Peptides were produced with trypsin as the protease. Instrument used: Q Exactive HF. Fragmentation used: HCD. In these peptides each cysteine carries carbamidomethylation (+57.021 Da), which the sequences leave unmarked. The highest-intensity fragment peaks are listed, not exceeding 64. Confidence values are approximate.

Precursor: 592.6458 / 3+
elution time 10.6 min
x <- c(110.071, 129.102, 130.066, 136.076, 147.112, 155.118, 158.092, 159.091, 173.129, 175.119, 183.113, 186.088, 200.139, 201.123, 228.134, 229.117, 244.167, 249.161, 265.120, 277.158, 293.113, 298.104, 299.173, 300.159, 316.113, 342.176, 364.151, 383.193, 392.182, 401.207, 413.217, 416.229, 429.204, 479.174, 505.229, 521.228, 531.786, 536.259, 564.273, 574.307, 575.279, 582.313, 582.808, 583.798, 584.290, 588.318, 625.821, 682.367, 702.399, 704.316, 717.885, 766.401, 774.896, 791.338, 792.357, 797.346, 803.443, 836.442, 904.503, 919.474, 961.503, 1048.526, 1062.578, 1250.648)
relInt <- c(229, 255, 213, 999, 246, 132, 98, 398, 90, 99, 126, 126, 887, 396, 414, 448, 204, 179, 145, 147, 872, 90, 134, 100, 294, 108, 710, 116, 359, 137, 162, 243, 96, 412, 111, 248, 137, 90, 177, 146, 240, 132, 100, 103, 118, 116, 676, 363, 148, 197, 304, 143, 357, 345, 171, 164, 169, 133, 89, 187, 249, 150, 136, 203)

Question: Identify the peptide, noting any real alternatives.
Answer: NLNAISTTGTTGTKPGSR, high

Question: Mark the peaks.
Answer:
y1-NH3: 158.092
y1: 175.119
a2: 200.139
b2: 228.134
int. LNA: 299.173
b3: 342.176
b4: 413.217
y4: 416.229
y11^2: 531.786
y12^2: 582.313
y13^2: 625.821
y14^2: 682.367
y7: 702.399
y15^2: 717.885
y16-NH3^2: 766.401
y16^2: 774.896
y8: 803.443
y9: 904.503
y10: 961.503
y11: 1062.578
y13: 1250.648

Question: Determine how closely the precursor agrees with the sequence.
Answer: Error in ppm: -1.0 (calculated m/z 592.6464).

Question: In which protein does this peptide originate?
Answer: Putative endoglin isoform 3 (SMAX5B_013978, A0A2U9CKS2), residues 245 to 262 (other genes whose proteins hold it: 2).

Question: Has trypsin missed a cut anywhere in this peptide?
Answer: None.

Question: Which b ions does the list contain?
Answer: b2, b3 and b4.